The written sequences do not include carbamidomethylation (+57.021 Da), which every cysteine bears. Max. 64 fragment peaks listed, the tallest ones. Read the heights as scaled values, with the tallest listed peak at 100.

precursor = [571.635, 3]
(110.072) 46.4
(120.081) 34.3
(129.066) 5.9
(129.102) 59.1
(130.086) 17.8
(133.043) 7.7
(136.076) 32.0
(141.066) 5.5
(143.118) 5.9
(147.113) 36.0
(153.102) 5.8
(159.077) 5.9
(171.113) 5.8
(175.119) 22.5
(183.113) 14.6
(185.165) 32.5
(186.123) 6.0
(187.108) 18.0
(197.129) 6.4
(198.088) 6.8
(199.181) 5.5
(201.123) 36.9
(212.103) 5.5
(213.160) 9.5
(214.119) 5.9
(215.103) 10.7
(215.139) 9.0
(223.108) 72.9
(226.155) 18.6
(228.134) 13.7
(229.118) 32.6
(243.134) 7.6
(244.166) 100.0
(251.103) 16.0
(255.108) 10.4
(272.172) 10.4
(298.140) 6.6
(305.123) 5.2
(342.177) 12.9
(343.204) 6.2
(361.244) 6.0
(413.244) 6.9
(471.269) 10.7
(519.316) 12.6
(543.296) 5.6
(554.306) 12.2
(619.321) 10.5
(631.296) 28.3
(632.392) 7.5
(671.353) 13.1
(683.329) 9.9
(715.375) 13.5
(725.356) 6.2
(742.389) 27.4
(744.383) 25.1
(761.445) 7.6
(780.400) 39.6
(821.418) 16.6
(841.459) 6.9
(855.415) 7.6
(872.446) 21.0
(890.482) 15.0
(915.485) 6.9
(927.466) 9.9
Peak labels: y(5) (631.296), b(6) (742.389), y(6) (744.383), y(1) (175.119), y(7) (872.446), b(2) (226.155), b(5) (671.353), y(4) (471.269), y(2) (272.172), C(cam) immonium (133.043), y(7)-17 (855.415), b(7) (841.459), b(6)-17 (725.356), b(4) (543.296)
Interpretation: KPW[Dioxidation]VQAVQLCQAPR
Confidence in the match: fairly confident
Mods: dioxidation on W3; Elemental formula: C75H121N23O21S; Matched intensity: 19%; Cleavages seen: 10 of 13; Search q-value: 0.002; Residues whose order the peaks leave open: K1-P2, W3-V4, Q11-A12

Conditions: Organisms in this study: Spodoptera frugiperda and Trichoplusia ni. Experimental condition: strain: Sf21; material: cells; extract: tryptic peptides, high pH reversed-phase prefractionated; method: MaxQuant Andromeda peak list, HCD FTMS. Protease: trypsin. Fragments with a clear isotope pattern were recalculated as singly charged ions.